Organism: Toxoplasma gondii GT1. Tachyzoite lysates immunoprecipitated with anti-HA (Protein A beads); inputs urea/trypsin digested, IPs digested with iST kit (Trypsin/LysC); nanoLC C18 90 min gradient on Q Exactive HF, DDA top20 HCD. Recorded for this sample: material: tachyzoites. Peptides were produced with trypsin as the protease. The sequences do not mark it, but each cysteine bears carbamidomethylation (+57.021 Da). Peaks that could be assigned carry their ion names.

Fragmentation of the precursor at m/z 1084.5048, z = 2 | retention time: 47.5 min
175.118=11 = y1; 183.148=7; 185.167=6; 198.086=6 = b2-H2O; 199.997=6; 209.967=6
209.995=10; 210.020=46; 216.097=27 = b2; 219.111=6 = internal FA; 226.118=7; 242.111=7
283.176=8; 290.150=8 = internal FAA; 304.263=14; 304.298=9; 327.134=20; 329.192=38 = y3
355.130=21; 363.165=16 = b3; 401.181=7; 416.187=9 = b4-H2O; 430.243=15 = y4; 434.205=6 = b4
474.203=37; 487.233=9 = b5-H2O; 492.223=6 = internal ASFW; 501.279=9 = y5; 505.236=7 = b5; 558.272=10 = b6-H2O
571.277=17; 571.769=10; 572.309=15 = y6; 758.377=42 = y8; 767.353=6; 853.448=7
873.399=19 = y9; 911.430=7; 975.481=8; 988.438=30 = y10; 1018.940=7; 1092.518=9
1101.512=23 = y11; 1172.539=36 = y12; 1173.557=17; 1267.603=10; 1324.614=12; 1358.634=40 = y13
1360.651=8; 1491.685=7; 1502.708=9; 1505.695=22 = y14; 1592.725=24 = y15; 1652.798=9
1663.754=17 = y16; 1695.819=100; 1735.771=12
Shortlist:
1) SQFAAASFWAIDDGEAATPGR, 99%
Modified residues: none
Formula: C96H138N26O32
Theoretical neutral mass: 2166.9970 Da
Error: -0.9 ppm
Cleavages seen: 17 of 20
Protein: Uncharacterized protein (TGGT1_244690, S7VMU7)
Location: 86-106
Residues the ladder does not order: S1-Q2, G14-E15, P19-G20